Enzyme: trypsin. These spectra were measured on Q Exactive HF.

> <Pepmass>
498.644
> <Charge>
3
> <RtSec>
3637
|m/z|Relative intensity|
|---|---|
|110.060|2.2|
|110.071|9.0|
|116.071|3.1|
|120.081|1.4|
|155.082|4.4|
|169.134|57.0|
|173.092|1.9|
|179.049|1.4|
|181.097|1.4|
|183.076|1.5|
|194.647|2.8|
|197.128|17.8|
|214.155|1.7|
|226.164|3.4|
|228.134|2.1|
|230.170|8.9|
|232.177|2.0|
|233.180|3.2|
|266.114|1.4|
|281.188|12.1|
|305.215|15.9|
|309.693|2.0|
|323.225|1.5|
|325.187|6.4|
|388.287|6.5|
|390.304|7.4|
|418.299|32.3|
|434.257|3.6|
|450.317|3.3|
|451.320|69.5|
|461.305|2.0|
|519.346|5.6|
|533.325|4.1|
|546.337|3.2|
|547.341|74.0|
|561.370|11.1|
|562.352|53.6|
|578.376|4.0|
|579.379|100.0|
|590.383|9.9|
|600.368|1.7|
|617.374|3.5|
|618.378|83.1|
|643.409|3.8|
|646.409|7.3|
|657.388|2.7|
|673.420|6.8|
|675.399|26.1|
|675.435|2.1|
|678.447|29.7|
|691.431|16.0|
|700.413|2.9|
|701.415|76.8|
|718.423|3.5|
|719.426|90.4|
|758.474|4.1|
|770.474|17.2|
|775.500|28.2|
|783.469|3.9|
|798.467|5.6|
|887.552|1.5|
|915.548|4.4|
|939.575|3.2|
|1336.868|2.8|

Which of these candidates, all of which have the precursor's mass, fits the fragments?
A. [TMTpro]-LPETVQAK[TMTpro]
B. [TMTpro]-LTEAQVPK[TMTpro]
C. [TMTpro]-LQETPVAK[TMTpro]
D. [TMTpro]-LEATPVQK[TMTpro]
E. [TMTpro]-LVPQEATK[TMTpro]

Answer: D

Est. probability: 99%
Peaks accounted for: 155.082 int AT-H2O, 169.134 int PV-CO, 173.092 int AT, 197.128 int PV, 226.164 y1²⁺, 228.134 int VQ, 305.215 cleaved tag, 325.187 int PVQ, 390.304 a1, 418.299 b1, 451.320 y1, 519.346 a2, 547.341 b2, 561.370 y2-H2O, 562.352 y2-NH3, 579.379 y2, 590.383 a3, 600.368 b3-H2O, 618.378 b3, 678.447 y3, 691.431 a4, 701.415 b4-H2O, 719.426 b4, 758.474 y4-NH3, 775.500 y4, 798.467 b5-H2O, 887.552 a6, 915.548 b6